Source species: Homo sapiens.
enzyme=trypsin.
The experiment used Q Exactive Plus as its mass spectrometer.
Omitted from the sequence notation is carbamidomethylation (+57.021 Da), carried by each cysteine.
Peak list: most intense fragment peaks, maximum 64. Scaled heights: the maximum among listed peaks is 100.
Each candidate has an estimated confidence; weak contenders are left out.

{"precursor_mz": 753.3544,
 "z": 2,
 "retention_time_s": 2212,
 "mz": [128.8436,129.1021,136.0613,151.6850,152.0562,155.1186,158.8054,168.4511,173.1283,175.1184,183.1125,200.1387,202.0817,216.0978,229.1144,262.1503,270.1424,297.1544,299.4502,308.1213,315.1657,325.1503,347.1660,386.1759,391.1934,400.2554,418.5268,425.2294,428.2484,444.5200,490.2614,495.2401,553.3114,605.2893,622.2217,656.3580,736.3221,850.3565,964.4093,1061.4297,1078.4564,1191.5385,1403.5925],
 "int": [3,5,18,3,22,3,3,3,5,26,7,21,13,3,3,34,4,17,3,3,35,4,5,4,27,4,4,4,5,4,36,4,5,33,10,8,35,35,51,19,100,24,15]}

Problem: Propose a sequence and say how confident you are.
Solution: LSNLNNNMDVESR
P(correct): 99%

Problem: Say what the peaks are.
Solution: 173.1283 a2 | 175.1184 y1 | 183.1125 b2-H2O | 202.0817 internal-SN | 262.1503 y2 | 297.1544 b3-H2O | 315.1657 b3 | 391.1934 y3 | 400.2554 a4 | 428.2484 b4 | 490.2614 y4 | 605.2893 y5 | 736.3221 y6 | 964.4093 y8 | 1061.4297 y9-NH3 | 1078.4564 y9 | 1191.5385 y10

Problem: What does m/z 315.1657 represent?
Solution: m/z 315.1657 represents b3, namely the first 3 residues (LSN), charge 1+.

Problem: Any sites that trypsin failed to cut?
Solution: It has none.